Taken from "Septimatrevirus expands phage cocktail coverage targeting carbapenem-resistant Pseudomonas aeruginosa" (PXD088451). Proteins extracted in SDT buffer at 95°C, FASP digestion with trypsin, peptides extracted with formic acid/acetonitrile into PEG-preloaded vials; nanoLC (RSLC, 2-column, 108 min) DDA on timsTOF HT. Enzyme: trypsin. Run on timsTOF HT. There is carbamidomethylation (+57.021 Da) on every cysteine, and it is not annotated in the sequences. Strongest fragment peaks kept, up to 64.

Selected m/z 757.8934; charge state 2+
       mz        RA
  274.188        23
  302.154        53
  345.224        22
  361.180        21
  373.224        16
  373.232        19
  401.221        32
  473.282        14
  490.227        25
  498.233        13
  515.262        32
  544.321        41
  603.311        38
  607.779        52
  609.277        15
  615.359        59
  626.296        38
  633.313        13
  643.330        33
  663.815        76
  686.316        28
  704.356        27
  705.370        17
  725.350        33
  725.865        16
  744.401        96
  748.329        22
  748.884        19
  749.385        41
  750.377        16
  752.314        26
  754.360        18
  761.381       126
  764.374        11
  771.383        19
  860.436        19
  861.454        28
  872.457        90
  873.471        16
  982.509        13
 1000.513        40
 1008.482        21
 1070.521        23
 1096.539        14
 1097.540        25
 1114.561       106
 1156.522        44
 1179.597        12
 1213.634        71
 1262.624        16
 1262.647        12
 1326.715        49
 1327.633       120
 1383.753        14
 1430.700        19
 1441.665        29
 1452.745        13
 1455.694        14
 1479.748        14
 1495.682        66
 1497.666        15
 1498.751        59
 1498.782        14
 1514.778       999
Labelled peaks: 274.19 y2, 345.22 y3, 473.28 y4, 544.32 y5, 615.36 y6, 744.40 y7, 872.46 y8, 1000.51 y9, 1114.56 y10, 1213.63 y11, 1326.72 y12, 1383.75 y13, 302.15 b3, 401.22 b4, 515.26 b5, 643.33 b6, 771.38 b7, 982.51 y9-H2O, 1096.54 y10-H2O, 1097.54 y10-NH3, 498.23 b5-NH3, 626.30 b6-NH3, 754.36 b7-NH3, 748.88 prec-H2O++, 749.39 prec-NH3++, 1514.78 prec
Leading candidate: MGLVNQQEAAQAVR
Estimated probability: 0.99
Modified residues: none
Calculated monoisotopic mass: 1513.7671 Da
Intensity explained: 63%
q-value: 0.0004
Cleavage: one end was not made by the enzyme